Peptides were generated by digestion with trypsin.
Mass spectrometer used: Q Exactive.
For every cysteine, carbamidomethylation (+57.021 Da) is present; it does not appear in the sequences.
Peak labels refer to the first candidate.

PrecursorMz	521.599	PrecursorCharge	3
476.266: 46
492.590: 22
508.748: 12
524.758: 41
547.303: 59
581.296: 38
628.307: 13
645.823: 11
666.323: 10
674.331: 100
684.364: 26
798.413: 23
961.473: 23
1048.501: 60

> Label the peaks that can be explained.
476.266 [y4], 547.303 [y5 +A], 684.364 [y6 +H], 798.413 [y7 +N], 961.473 [y8 +Y], 1048.501 [y9 +S], 524.758 [y9^2], 581.296 [y10^2 +L], 645.823 [y11^2 +E], 674.331 [y12^2 +G], 492.590 [y13^3 +K], 508.748 [b9^2]

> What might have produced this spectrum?
SKGELSYNHALGMR (prob. 99%)